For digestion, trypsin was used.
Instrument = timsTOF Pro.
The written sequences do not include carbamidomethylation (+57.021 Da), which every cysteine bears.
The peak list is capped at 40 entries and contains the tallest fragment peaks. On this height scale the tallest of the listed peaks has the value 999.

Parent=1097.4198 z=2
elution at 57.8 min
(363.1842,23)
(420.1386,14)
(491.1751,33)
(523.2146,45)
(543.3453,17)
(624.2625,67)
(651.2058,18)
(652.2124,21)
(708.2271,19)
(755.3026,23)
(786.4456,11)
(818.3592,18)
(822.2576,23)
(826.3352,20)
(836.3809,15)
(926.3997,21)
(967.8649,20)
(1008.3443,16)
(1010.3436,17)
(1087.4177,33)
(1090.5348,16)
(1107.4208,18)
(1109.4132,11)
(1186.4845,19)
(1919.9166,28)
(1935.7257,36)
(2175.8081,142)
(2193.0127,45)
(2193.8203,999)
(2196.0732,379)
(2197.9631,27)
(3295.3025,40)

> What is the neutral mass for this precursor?
2192.825 Da, the result of (m/z minus 1.00728) times 2.

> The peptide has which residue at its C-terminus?
K = lysine.

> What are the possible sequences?
CVCACGNWVCTAMTCTDK
Match probability: 99%

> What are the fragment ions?
363.1842 -> y3; 523.2146 -> y4; 624.2625 -> y5; 755.3026 -> y6; 826.3352 -> y7; 1087.4177 -> y9; 1186.4845 -> y10; 967.8649 -> y16(2+); 420.1386 -> b3; 491.1751 -> b4; 651.2058 -> b5; 708.2271 -> b6; 822.2576 -> b7; 1008.3443 -> b8; 1107.4208 -> b9; 2193.8203 -> prec